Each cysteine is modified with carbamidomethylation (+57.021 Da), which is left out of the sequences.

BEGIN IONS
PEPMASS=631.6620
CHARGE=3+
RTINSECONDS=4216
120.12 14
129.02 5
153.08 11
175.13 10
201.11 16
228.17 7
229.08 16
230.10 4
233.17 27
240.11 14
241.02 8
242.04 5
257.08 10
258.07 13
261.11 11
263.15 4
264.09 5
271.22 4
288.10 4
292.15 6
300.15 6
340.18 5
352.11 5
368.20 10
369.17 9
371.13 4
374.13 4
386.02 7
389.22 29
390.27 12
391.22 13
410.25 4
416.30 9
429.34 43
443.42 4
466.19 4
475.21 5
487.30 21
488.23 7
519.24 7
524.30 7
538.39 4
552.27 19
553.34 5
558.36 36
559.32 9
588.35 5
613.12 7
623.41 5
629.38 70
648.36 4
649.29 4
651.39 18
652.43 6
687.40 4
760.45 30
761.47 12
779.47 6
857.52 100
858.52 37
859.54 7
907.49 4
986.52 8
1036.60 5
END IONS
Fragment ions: {"175.13": "y1+ +R", "288.10": "y2+ +L", "416.30": "y3+ +Q", "487.30": "y4+ +A", "558.36": "y5+ +A", "629.38": "y6+ +A", "760.45": "y7+ +M", "857.52": "y8+ +P", "429.34": "y8++", "986.52": "y9+ +E", "261.11": "b2+ +FI", "389.22": "b3+ +Q", "552.27": "b4+ +Y", "651.39": "b5+ +V", "779.47": "b6+ +Q", "907.49": "b7+ +Q", "1036.60": "b8+ +E", "271.22": "y2-NH3+", "371.13": "b3-H2O+", "233.17": "a2+", "524.30": "a4+", "623.41": "a5+", "120.12": "imm. F", "488.23": "y4+ 13C", "553.34": "b4+ 13C", "559.32": "y5+ 13C", "652.43": "b5+ 13C", "761.47": "y7+ 13C", "858.52": "y8+ 13C"}
Suggested sequence: FIQYVQQEPMAAAQLR, secure
Modifications: none | Formula: C85H133N23O24S | Calculated mass: 1891.9615 Da | Share of listed intensity explained: 69% | From protein: Trigger factor (tig, A0ABU5LRN5) | Protein positions: 392-407 | Observed mass: 1891.964 Da | Residues the ladder does not order: F1-I2

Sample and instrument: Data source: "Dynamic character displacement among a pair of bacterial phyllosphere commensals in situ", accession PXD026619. The study's record names Rhizobium sp. Leaf68 and Sphingomonas sp. Leaf257. Enzyme used for proteolysis: trypsin. Peptides were fragmented with HCD and the spectra were recorded on Orbitrap Fusion. Fragment tolerance: 0.5 m/z.